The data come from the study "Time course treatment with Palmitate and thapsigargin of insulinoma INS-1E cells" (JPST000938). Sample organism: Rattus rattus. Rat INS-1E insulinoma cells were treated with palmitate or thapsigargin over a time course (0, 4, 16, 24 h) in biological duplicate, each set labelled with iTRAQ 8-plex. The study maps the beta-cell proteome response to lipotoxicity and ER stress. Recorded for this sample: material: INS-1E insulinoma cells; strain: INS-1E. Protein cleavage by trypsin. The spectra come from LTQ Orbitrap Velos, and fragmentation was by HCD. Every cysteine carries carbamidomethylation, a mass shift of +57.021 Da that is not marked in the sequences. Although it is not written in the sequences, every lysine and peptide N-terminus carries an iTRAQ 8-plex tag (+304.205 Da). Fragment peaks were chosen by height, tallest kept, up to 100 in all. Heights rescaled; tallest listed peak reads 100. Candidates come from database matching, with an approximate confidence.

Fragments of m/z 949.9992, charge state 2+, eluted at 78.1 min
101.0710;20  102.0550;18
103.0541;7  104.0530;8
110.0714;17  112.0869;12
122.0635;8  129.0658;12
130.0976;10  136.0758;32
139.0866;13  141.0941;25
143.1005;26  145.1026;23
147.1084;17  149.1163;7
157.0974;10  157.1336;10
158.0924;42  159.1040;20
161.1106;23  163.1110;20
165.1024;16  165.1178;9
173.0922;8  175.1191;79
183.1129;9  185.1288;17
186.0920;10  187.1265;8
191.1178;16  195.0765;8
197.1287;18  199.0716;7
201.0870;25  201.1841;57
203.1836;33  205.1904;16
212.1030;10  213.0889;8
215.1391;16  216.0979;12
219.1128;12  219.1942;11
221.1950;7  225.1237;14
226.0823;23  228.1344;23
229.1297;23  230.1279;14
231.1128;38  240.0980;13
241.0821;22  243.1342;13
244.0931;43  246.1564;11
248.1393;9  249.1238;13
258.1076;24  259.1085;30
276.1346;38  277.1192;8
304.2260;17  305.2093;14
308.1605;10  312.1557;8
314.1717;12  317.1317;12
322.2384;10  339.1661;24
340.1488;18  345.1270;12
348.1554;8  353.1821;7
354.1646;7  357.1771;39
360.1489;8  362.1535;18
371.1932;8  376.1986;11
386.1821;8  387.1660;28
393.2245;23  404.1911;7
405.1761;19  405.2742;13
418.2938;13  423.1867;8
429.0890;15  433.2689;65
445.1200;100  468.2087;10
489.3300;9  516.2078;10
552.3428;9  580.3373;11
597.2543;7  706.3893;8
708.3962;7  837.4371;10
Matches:
1. QFQELNELAEFAR: 0.99
Chemical formula: C78[13C]7H131N22[15N]O26
Mass error: -0.1 ppm
Matched intensity: 21%
Backbone bonds with an ion: 8 of 12
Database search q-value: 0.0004
Neutral mass: 1897.984 Da
Order taken from the database: L5-E7, L8-E10
Peak identities:
- immonium Q, 101.0710
- immonium E, 102.0550
- immonium R-NH3, 112.0869
- y1-NH3, 158.0924
- y1, 175.1191
- y2-NH3, 229.1297
- y2, 246.1564
- whole tag, 305.2093
- y3-NH3, 376.1986
- y3, 393.2245
- a1, 405.2742
- b1, 433.2689
- a2, 552.3428
- b2, 580.3373
- y6, 706.3893
- b3, 708.3962
- b4, 837.4371